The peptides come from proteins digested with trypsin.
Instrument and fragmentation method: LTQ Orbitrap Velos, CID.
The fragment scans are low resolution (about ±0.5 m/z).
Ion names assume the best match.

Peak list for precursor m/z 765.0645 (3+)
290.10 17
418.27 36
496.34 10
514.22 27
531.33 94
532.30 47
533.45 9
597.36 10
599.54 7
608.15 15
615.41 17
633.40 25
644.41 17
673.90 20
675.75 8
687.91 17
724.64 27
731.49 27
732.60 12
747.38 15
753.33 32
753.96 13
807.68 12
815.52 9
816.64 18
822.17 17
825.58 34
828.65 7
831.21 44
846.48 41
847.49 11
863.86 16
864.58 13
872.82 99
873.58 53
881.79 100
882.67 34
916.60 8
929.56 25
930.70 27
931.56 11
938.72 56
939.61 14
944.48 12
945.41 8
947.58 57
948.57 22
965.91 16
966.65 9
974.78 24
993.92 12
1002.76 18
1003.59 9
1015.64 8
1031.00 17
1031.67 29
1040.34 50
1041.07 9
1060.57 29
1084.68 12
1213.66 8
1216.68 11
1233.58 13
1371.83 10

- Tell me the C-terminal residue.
  R, that is, arginine.

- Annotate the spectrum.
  {"y2 +DR": 290.10, "y3 +Q": 418.27, "y4 +L": 531.33, "y5 +L": 644.41, "y6 +S": 731.49, "y7 +D": 846.48, "y8 +T": 947.58, "y9 +L": 1060.57, "y12++ +ASM": 675.75, "y15++ +PTL": 831.21, "y16++ +T": 881.79, "y18++ +SV": 974.78, "y19++ +M": 1040.34, "b6": 633.40, "b9 +PTL": 944.48, "b10 +A": 1015.64, "b12 +SM": 1233.58, "b13++ +L": 673.90, "b14++ +T": 724.64, "b16++ +DS": 825.58, "b18++ +LL": 938.72, "b19++ +Q": 1002.76, "y7-H2O": 828.65, "b6-H2O": 615.41, "b16-H2O++": 816.64, "a9": 916.60, "b5-H2O or y4-NH3": 514.22, "y8-H2O or b18-H2O++": 929.56, "y6 isotope": 732.60, "y7 isotope": 847.49, "b9 isotope": 945.41, "y8 isotope": 948.57}

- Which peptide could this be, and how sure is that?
  1. LTMSVTPTLASMLTDSLLQDR (prob. 0.99)

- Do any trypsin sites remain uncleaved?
  None were missed.

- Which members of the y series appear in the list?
  y2, y3, y4, y5, y6, y7, y8, y9, y12, y15, y16, y18 and y19.